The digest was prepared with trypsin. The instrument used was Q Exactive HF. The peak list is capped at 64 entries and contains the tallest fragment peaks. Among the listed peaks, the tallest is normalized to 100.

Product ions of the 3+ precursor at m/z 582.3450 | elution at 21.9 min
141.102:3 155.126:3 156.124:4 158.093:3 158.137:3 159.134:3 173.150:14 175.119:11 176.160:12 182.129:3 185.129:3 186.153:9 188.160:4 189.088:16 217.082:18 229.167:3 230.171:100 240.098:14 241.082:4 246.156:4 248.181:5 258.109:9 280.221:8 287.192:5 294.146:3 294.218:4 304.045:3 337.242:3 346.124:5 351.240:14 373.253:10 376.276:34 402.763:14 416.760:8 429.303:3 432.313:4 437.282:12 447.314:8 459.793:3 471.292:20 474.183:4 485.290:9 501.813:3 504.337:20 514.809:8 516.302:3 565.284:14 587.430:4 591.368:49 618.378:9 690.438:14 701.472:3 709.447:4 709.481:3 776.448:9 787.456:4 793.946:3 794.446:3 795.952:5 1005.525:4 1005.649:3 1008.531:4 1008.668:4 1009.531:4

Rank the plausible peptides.
(tmt)-K(tmt)NMHSANQK(tmt) 90%

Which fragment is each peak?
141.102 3 none
155.126 3 none
156.124 4 none
158.093 3 none
158.137 3 none
159.134 3 none
173.150 14 none
175.119 11 none
176.160 12 none
182.129 3 none
185.129 3 none
186.153 9 none
188.160 4 none
189.088 16 none
217.082 18 none
229.167 3 none
230.171 100 cleaved tag
240.098 14 none
241.082 4 none
246.156 4 none
248.181 5 none
258.109 9 none
280.221 8 none
287.192 5 none
294.146 3 none
294.218 4 b1 2+
304.045 3 none
337.242 3 none
346.124 5 none
351.240 14 b2 2+
373.253 10 none
376.276 34 y1
402.763 14 none
416.760 8 b3 2+
429.303 3 none
432.313 4 none
437.282 12 none
447.314 8 none
459.793 3 none
471.292 20 none
474.183 4 none
485.290 9 b4 2+
501.813 3 none
504.337 20 y2
514.809 8 none
516.302 3 none
565.284 14 none
587.430 4 b1
591.368 49 none
618.378 9 y3
690.438 14 none
701.472 3 b2
709.447 4 none
709.481 3 none
776.448 9 y5
787.456 4 none
793.946 3 none
794.446 3 none
795.952 5 none
1005.525 4 none
1005.649 3 none
1008.531 4 none
1008.668 4 none
1009.531 4 none